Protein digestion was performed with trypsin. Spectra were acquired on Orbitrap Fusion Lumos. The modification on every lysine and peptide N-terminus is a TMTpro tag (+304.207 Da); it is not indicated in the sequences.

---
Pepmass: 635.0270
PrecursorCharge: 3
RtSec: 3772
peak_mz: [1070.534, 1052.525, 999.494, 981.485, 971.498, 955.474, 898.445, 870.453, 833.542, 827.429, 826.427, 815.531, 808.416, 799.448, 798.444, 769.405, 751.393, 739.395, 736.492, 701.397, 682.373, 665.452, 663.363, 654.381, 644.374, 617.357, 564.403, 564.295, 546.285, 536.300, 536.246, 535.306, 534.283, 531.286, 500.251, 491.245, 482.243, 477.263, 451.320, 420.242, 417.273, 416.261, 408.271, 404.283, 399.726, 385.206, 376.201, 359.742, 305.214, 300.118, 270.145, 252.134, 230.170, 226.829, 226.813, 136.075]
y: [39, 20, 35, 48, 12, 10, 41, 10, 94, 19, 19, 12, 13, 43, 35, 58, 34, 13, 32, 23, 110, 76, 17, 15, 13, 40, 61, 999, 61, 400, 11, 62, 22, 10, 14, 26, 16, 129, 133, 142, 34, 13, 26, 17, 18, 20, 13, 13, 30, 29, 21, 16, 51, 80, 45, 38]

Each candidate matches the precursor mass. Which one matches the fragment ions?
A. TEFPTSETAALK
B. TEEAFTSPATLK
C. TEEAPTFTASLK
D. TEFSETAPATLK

D fits best. The b and y ion matches total 4 for A, 8 for B, 3 for C and 12 for D.

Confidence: 0.99
Explained peaks: int. TAP-H2O at 252.13; int. TAP at 270.15; cleaved tag at 305.21; y4-H2O(2+) at 359.74; y5-H2O(2+) at 408.27; y5(2+) at 417.27; y1 at 451.32; b2 at 535.31; y2 at 564.40; a3 at 654.38; y3 at 665.45; b3 at 682.37; y4 at 736.49; b4-H2O at 751.39; b4 at 769.41; y5-H2O at 815.53; y5 at 833.54; a5 at 870.45; b5 at 898.45; a6 at 971.50; b6-H2O at 981.49; b6 at 999.49; b7-H2O at 1052.53; b7 at 1070.53